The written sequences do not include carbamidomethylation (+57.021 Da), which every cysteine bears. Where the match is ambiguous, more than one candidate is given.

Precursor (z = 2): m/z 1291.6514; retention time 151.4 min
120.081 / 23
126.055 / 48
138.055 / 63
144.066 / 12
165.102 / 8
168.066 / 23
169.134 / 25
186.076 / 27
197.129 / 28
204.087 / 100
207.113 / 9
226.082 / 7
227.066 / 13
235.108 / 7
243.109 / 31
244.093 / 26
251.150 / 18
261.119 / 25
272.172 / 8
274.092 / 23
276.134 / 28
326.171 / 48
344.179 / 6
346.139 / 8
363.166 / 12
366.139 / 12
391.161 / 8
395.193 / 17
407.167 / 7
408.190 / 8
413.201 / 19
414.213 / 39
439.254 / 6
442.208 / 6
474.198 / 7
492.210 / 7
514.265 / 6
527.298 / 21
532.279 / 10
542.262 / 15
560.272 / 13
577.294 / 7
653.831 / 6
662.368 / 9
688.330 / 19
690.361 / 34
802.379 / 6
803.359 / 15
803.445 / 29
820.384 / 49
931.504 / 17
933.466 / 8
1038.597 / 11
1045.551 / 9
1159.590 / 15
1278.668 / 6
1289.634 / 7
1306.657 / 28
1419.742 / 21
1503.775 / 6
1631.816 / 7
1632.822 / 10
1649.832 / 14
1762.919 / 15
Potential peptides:
#1 IHYLYLQNNFITELPVESFQN 0.99
Chemical formula: C121H176N28O35 | Mass error: +1.1 ppm | Explained intensity: 54% | Bond coverage: 14 of 20 | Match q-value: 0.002 | Precursor neutral mass: 2581.288 Da | Residues whose order the peaks leave open: I1-H2, T12-E13, P15-S18, Q20-N21
Fragment matches:
mz,ion
261.119,y2
408.190,y3
820.384,y7
933.466,y8
251.150,b2
414.213,b3
527.298,b4
690.361,b5
803.445,b6
931.504,b7
1045.551,b8
1159.590,b9
1306.657,b10
653.831,b10 2+
1419.742,b11
1649.832,b13
1762.919,b14
243.109,y2-H2O
244.093,y2-NH3
391.161,y3-NH3
802.379,y7-H2O
803.359,y7-NH3
1289.634,b10-NH3
1503.775,b12-NH3
1631.816,b13-H2O
662.368,a5
1278.668,a10
326.171,int PVE
344.179,int ITE
363.166,int SFQ
413.201,int PVES
439.254,int ELPV
492.210,int ESFQ
560.272,int PVESF
688.330,int PVESFQ
120.081,imm F
1632.822,b13-H2O isotope

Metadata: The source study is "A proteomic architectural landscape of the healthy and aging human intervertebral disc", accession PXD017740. The material is from Homo sapiens. The sample: material: intervertebral disc; extract: 4M guanidine hydrochloride extract, tryptic peptides; fraction: high pH reversed-phase fraction 2. Peptides were produced with trypsin as the protease. Instrument and fragmentation method: Orbitrap Fusion Lumos, HCD.